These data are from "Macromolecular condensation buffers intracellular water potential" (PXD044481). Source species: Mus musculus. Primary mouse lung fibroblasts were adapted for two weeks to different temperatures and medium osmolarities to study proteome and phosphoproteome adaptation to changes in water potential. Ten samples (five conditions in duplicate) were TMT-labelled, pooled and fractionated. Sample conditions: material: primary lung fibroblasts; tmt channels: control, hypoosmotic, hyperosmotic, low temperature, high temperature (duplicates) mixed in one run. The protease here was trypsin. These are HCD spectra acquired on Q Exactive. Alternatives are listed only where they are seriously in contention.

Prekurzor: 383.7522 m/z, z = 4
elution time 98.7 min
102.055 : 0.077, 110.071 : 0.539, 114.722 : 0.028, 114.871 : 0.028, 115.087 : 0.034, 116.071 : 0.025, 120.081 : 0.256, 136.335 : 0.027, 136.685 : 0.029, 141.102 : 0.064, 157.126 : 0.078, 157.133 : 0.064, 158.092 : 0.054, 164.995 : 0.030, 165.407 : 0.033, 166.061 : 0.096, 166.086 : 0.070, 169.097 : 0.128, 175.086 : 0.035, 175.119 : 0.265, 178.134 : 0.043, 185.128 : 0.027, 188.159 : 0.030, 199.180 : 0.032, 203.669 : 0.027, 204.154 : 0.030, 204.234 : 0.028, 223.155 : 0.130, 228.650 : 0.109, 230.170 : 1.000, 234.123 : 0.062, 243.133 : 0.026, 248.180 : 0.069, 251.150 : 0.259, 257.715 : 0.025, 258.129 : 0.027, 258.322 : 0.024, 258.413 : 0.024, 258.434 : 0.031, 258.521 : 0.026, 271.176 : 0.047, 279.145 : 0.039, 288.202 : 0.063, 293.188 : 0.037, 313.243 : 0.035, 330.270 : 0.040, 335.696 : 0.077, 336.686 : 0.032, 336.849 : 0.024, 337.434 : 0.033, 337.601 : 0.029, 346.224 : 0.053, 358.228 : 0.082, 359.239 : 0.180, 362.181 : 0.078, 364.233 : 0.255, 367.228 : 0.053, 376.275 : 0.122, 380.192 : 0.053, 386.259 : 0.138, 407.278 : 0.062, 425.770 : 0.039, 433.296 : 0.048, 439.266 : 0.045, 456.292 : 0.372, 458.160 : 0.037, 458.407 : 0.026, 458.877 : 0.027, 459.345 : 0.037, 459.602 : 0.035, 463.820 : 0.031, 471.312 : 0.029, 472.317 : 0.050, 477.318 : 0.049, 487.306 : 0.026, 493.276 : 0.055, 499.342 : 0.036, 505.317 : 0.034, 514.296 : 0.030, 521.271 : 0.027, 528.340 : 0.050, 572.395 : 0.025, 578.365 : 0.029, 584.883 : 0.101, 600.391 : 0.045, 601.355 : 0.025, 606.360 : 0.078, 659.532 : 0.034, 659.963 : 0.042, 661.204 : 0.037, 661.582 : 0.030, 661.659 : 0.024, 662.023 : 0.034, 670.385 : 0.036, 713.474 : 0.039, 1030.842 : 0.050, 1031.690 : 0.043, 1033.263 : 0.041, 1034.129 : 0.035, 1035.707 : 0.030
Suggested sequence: LIHLEIK[TMT6plex]PAIR (probable, 95%)
Chemical formula: C69[13C]4H127N18[15N]O16
Calculated mass: 1530.9813 Da
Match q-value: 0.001
From protein: Dual specificity mitogen-activated protein kinase kinase 1 (Map2k1, P31938)
Protein positions: 98-108
Taxon: Mus musculus
Order not fixed by the main ion series: L1-H3
Annotation: 175.119 is y1, 288.202 is y2, 359.239 is y3, 456.292 is y4, 228.650 is y4++, 407.278 is y5++, 463.820 is y6++, 528.340 is y7++, 584.883 is y8++, 364.233 is b3, 477.318 is b4, 606.360 is b5, 158.092 is y1-NH3, 271.176 is y2-NH3, 439.266 is y4-NH3, 346.224 is b3-H2O, 199.180 is a2, 578.365 is a5, 362.181 is internal HLE-H2O, 380.192 is internal HLE, 493.276 is internal IHLE, 600.391 is internal EIK[TMT6plex], 713.474 is internal LEIK[TMT6plex], 102.055 is immonium E, 110.071 is immonium H, 230.170 is tag ion